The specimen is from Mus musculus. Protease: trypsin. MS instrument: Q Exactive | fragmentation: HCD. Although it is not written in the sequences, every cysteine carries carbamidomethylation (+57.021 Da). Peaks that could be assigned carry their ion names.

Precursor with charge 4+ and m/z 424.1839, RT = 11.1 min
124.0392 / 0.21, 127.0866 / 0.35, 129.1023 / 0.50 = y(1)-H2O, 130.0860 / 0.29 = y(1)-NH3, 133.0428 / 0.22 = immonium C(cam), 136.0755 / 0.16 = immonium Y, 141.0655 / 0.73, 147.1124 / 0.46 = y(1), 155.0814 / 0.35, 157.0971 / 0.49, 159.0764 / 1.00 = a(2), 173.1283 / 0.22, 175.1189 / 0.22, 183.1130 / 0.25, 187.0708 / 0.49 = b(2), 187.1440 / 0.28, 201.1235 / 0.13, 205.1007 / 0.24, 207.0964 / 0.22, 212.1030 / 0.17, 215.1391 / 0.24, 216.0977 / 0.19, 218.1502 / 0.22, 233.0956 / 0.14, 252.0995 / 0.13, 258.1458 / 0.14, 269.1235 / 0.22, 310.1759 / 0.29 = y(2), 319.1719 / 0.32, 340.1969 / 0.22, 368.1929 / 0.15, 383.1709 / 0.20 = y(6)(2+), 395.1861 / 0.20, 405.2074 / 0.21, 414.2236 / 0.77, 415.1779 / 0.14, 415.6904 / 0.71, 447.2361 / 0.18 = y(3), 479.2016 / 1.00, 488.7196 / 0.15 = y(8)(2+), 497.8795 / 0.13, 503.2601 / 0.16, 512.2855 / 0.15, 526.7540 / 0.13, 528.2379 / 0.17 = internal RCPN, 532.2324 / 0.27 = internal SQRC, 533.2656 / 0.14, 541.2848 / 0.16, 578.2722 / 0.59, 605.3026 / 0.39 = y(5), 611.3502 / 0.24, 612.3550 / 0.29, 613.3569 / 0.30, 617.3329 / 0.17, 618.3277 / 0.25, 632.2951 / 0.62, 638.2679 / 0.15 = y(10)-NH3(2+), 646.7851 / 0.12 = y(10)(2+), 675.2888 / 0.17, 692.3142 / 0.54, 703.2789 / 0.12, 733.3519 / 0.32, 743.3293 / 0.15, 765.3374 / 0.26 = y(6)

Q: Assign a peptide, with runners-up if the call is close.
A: GESQRCPNCGTHYK (confidence 0.99)

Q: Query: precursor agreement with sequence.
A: The calculated m/z equals 424.1847; accordingly, the error equals -1.9 ppm.